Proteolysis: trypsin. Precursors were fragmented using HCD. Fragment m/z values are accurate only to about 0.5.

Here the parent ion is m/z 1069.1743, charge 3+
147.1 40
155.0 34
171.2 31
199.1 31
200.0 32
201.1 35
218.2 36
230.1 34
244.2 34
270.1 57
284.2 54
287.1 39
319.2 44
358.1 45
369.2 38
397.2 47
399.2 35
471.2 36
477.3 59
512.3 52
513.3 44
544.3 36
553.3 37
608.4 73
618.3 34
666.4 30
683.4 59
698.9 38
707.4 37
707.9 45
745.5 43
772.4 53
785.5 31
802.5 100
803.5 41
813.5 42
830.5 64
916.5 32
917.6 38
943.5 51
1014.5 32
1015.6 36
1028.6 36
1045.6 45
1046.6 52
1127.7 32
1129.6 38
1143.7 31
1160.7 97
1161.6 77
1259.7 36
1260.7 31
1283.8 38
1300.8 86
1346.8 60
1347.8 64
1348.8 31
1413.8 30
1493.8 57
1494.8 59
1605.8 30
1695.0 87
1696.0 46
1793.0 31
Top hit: (carb)-KDPEGLFLQDNIVAEFSVDENGHMSATAK 85%
Modified residues: carbamylation on the N-terminus | Formula: C138H213N37O49S | Calculated mass: 3204.5034 Da | Mass error: -0.7 ppm | Backbone bonds with an ion: 19 of 28 | Order taken from the database: K1-D2, P3-L6, Q9-N11, V13-E15, S25-A26
Peak identities: 802.5: y8; 1160.7: y11; 1300.8: b11; 1161.6: y11 M+1; 608.4: y6; 830.5: b7; 1346.8: y13; 683.4: b6; 477.3: y5; 1494.8: b27^2 or b13-18; 1493.8: y14; 943.5: b8; 1045.6: y10; 319.2: y3; 745.5: y7; 813.5: b7-17; 803.5: y8 M+1; 147.1: y1; 287.1: b2; 707.4: b12^2; 218.2: y2; 1259.7: y12; 916.5: y9; 1793.0: y17; 1260.7: y12 M+1; 1413.8: b12; 1605.8: y15-17